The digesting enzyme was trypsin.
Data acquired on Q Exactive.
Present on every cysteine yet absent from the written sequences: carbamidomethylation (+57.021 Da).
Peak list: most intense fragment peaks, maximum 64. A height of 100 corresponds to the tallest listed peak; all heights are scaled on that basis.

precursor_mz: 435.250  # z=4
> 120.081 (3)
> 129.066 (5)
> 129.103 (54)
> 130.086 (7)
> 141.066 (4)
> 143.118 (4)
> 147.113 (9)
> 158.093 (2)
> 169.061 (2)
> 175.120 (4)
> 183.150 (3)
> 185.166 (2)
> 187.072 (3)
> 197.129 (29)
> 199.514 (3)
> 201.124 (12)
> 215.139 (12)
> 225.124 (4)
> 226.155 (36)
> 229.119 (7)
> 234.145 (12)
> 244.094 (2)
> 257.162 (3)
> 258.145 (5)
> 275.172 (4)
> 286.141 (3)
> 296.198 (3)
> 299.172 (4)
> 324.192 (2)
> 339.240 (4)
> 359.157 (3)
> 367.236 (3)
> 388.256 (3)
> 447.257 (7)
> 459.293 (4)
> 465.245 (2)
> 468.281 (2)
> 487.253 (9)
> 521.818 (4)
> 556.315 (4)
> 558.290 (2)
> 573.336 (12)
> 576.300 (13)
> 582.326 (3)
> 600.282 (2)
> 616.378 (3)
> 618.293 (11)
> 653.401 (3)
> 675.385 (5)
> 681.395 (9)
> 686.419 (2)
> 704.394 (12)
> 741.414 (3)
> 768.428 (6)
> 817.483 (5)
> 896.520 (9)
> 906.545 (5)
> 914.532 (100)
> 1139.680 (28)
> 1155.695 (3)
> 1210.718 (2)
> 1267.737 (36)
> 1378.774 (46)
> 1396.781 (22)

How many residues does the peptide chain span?
Length: 16 residues.

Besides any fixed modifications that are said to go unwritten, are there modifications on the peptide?
No reportable modification.

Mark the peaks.
GA internal	129.066
y1-H2O	129.103
y1-NH3	130.086
y1	147.113
EG-H2O internal	169.061
EG internal	187.072
VE-CO internal	201.124
a2	215.139
b2-H2O	225.124
PK internal	226.155
VE internal	229.119
y2	234.145
EN internal	244.094
KE internal	258.145
VEG internal	286.141
b3-H2O	324.192
KPL internal	339.240
y4	447.257
PLKE internal	468.281
y9++	521.818
y5-H2O	558.290
b11-NH3++	573.336
y5	576.300
PLKEN internal	582.326
PLKENV internal	681.395
y6	704.394
y7	817.483
y8-H2O	896.520
y8	914.532
y10	1139.680
y11	1210.718
y12	1267.737
y13-H2O	1378.774
y13	1396.781

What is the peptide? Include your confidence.
ELVEGAPKPLKENVSK
Match probability: 99%
Likely interfering peptide: KTQEMINALQK, 3+, precursor 435.24. Ions: y2 275.172, y3 388.256, y4 459.293, b4 487.253, b5 618.293, y6 686.419